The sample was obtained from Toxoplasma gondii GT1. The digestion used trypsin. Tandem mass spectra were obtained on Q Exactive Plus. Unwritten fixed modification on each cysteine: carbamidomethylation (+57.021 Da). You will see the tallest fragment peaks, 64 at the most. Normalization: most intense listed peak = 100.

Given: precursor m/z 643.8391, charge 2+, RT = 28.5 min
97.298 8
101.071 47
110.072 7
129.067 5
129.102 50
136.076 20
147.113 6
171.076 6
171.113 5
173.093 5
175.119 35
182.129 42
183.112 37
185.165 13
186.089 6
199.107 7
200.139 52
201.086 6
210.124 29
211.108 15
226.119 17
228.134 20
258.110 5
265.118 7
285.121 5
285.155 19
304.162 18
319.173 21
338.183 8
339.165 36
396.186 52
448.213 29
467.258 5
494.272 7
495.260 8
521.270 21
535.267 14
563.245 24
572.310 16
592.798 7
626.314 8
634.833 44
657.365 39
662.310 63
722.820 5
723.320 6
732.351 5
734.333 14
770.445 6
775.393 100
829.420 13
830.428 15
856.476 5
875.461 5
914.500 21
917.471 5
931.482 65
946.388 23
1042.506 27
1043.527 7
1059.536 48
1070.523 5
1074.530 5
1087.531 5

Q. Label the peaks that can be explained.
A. 775.39 [y7]; 931.48 [y9]; 662.31 [y6]; 200.14 [a2]; 396.19 [b4-17]; 1059.54 [y10]; 101.07 [a1]; 634.83 [precursor-18^2+]; 339.17 [b3-17]; 175.12 [y1]; 210.12 [b2-18]; 448.21 [y4]; 1042.51 [y10-17]; 563.25 [y5]; 521.27 [y10-18^2+]; 319.17 [y3]; 228.13 [b2]; 285.16 [internal VQG]; 211.11 [b2-17]; 338.18 [b3-18]; 495.26 [b5-17]; 494.27 [b5-18]; 186.09 [internal QG]

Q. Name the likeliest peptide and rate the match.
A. QVQGVIVDESGR (99%)

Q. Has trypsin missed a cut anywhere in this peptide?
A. None present.

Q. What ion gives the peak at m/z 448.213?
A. m/z 448.213 = y4; the last 4 residues (ESGR), charge 1+.

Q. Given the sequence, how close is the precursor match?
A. We calculate m/z 643.8386, so the error is +0.8 ppm.

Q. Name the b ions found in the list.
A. b2.